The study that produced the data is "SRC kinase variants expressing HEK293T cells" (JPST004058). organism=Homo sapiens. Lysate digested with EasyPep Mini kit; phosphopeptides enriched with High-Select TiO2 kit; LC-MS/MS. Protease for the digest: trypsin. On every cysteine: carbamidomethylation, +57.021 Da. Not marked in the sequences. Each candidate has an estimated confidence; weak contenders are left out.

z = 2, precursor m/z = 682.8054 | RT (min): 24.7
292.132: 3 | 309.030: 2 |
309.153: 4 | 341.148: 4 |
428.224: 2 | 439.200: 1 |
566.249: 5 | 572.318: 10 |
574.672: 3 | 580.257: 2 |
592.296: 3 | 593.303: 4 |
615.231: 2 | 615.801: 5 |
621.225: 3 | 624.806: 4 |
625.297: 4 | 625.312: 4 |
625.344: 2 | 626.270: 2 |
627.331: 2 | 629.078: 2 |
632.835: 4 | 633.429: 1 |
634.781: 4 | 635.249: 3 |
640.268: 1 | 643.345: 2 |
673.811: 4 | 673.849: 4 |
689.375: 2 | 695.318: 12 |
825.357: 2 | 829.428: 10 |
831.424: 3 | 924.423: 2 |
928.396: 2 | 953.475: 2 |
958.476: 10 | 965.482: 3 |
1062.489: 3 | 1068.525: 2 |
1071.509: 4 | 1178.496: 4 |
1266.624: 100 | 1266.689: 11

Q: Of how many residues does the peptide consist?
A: Number of residues: 11.

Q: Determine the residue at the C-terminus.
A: Arginine (R)

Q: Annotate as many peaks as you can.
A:
- 309.153: b3-98
- 572.318: y5
- 592.296: y10^2+
- 625.344: y6-18
- 643.345: y6
- 673.811: parent-18^2+
- 695.318: b6-98
- 829.428: y7
- 958.476: y8
- 1068.525: y9-18

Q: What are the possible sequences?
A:
1) T[Phospho]PQEWAPQTAR | very strong, 99%